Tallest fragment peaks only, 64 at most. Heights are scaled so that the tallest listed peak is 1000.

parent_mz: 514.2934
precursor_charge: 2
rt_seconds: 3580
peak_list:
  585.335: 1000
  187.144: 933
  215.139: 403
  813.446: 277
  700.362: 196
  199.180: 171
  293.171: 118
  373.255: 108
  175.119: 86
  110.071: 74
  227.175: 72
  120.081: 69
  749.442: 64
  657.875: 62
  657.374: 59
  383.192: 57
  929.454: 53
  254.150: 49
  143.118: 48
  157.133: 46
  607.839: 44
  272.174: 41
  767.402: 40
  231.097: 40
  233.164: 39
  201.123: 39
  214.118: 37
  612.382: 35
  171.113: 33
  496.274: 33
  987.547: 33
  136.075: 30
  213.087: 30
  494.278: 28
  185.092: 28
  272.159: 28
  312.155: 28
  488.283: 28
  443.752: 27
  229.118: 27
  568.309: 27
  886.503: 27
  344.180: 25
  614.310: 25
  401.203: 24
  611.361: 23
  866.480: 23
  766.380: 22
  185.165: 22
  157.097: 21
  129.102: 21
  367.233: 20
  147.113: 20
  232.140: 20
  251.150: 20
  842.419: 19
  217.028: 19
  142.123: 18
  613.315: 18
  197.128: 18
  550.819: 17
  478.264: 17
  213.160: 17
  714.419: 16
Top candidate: TLIDPDVVR
P(correct): 99%
Mods: none
Elemental formula: C45H78N12O15
Monoisotopic mass: 1026.5710 Da
Precursor error: +1.3 ppm
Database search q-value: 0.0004
Protein: Uncharacterized membrane protein (A0A0F7SFY2)
Protein's organism: Phaffia rhodozyma
Measured neutral mass: 1026.572 Da
Residues whose order the peaks leave open: T1-L2
Peak identities:
175.12	y1
373.26	y3
488.28	y4
585.34	y5
293.17	y5 2+
700.36	y6
813.45	y7
215.14	b2
568.31	y5-NH3
197.13	b2-H2O
187.14	a2
185.09	DP-CO internal
199.18	LI-CO internal
201.12	ID-CO internal
213.09	DP internal
227.18	LI internal
229.12	ID internal
312.16	PDV internal

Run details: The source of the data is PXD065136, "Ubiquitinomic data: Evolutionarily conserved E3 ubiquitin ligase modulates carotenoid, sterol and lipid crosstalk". The origin of the sample is Phaffia rhodozyma. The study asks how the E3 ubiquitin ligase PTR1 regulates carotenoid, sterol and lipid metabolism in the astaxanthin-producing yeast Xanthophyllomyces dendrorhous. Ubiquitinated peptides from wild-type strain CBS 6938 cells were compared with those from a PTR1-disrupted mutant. The sample: strain: CBS 6938; genotype: wild type; material: cells; time: 12 h culture; extract: K-ε-GG ubiquitin remnant peptide enrichment. The proteins were cleaved with trypsin. Instrument = Q Exactive HF-X; fragmentation = HCD.